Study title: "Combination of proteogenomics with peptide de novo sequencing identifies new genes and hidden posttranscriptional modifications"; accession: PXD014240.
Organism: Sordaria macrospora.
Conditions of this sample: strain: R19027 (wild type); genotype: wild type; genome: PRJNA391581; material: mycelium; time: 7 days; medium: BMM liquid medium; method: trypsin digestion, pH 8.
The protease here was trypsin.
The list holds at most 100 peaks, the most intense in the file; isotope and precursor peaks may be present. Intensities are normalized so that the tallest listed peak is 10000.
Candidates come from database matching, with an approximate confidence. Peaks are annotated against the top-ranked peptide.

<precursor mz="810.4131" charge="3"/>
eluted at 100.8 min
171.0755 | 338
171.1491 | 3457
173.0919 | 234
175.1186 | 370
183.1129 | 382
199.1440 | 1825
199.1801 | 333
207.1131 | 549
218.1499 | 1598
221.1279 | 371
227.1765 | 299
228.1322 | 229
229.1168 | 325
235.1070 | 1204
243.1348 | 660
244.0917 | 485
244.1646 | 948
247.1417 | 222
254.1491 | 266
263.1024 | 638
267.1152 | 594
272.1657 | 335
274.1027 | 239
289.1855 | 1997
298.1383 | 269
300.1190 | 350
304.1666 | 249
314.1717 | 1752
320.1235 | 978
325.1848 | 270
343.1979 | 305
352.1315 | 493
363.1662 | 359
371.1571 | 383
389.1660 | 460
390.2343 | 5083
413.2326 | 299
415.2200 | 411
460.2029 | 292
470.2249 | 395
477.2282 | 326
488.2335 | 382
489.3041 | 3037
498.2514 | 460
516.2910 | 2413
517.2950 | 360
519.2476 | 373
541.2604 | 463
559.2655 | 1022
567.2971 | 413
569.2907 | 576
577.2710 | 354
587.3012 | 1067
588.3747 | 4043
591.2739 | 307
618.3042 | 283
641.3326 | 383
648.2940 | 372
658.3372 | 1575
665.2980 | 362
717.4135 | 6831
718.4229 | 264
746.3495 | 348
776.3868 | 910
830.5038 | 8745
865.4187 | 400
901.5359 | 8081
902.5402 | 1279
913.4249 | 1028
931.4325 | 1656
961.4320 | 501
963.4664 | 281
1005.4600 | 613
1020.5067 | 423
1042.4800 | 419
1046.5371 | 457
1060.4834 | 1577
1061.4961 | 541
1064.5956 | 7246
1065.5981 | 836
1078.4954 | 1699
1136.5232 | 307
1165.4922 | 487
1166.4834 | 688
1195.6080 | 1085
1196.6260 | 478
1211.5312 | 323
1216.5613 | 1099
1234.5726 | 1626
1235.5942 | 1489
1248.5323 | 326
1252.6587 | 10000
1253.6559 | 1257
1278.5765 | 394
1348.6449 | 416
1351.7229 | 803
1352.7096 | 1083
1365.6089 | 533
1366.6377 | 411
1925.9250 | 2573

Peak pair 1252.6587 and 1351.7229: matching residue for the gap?
The residue mass of valine (V) is 99.0684, which matches the gap of 99.0642.

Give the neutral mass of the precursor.
It comes to 2428.217 Da, via (m/z − 1.00728) × 3.

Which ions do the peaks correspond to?
218.1499: y2 +AK
289.1855: y3 +A
390.2343: y4 +T
489.3041: y5 +V
588.3747: y6 +V
717.4135: y7 +E
830.5038: y8 +L
901.5359: y9 +A
1064.5956: y10 +Y
1252.6587: y12 +GM
1351.7229: y13 +V
199.1440: b2 +VV
314.1717: b3 +D
415.2200: b4 +T
587.3012: b6 +TA
658.3372: b7 +A
931.4325: b10 +GDT
1078.4954: b11 +F
1234.5726: b13 +VG
1365.6089: b14 +M
272.1657: y3-17
498.2514: b5-18
569.2907: b6-18
913.4249: b10-18
1060.4834: b11-18
1216.5613: b13-18
171.1491: a2
173.0919: int. TA
207.1131: int. YA-28
229.1168: int. EV
235.1070: int. YA
243.1348: int. LE
244.0917: int. AGD
247.1417: int. FV
274.1027: int. GDT
304.1666: int. FVG
343.1979: int. VTAA
352.1315: int. GMY
389.1660: int. DTTA
718.4229: y7 M+1
902.5402: y9 M+1
1061.4961: b11-18 M+1
1065.5981: y10 M+1
1253.6559: y12 M+1

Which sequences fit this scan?
VVDTTAAGDTFVGMYALEVVTAAK, near certain, 99%

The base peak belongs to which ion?
Assignment for m/z 1252.6587: y12, i.e. the last 12 residues (GMYALEVVTAAK), charge 1+.